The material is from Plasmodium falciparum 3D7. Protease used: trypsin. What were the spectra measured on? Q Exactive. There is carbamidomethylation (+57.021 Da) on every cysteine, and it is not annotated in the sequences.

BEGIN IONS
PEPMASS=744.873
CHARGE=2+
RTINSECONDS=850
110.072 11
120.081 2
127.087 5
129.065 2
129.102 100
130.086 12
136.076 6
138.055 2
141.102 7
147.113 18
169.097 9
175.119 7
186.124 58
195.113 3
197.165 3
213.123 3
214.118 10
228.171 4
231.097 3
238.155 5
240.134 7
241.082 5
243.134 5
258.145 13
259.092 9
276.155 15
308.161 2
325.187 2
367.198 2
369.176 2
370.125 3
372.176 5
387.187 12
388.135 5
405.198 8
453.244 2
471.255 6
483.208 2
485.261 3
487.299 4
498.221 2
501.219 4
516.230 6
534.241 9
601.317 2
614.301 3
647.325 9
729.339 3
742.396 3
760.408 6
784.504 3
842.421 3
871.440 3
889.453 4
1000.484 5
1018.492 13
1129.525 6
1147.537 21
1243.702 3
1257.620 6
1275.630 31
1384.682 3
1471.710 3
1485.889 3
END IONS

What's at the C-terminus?
Lysine [K].

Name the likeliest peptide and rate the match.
{"NVKEEEILEEEK": "firm, 99%"}

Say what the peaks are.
{"147.113": "y1", "276.155": "y2", "405.198": "y3", "534.241": "y4", "647.325": "y5", "760.408": "y6", "889.453": "y7", "1018.492": "y8", "1147.537": "y9", "1275.630": "y10", "214.118": "b2", "471.255": "b4", "729.339": "b6", "842.421": "b7", "129.102": "y1-H2O", "130.086": "y1-NH3", "258.145": "y2-H2O", "387.187": "y3-H2O", "516.230": "y4-H2O", "742.396": "y6-H2O", "871.440": "y7-H2O", "1000.484": "y8-H2O", "1129.525": "y9-H2O", "1257.620": "y10-H2O", "325.187": "b3-NH3", "453.244": "b4-H2O", "186.124": "a2", "228.171": "int(VK)", "231.097": "int(EE-CO)", "241.082": "int(EE-H2O)", "243.134": "int(EI)", "259.092": "int(EE)", "370.125": "int(EEE-H2O)", "372.176": "int(EEI)", "388.135": "int(EEE)", "485.261": "int(EEIL)", "501.219": "int(EEEI)"}

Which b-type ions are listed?
b2, b4, b6 and b7.

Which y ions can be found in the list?
y1, y2, y3, y4, y5, y6, y7, y8, y9 and y10.

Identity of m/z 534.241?
At m/z 534.241 the ion is y4, which denotes the last 4 residues (EEEK), charge 1+.